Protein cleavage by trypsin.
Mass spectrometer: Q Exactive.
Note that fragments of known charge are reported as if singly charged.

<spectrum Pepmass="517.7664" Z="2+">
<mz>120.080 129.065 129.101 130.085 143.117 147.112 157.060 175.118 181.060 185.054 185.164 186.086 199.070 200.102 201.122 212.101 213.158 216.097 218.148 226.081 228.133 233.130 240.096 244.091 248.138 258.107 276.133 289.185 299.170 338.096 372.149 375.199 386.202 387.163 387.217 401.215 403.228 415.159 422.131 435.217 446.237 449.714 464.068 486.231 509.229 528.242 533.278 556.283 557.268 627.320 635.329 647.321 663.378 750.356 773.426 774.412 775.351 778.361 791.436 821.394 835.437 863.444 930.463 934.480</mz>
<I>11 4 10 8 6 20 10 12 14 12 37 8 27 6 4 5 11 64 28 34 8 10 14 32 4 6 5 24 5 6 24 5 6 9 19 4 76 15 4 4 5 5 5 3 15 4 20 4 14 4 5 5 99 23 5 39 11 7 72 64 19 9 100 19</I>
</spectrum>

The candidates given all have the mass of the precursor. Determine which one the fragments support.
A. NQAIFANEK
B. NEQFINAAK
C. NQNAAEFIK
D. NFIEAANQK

Best fit: B
Matched b and y ions per candidate: 1 for A, 8 for B, 2 for C and 4 for D.

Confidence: 99%
What each peak is: 120.080 -> immonium F, 129.101 -> y1-H2O, 130.085 -> y1-NH3, 147.112 -> y1, 186.086 -> int. NA, 201.122 -> y2-NH3, 216.097 -> a2, 218.148 -> y2, 226.081 -> b2-H2O, 228.133 -> int. IN, 240.096 -> int. EQ-H2O, 244.091 -> b2, 248.138 -> int. QF-CO, 258.107 -> int. EQ, 276.133 -> int. QF, 289.185 -> y3, 299.170 -> int. INA, 372.149 -> b3, 375.199 -> int. FIN, 386.202 -> y4-NH3, 403.228 -> y4, 446.237 -> int. FINA, 663.378 -> y6, 774.412 -> y7-NH3, 791.436 -> y7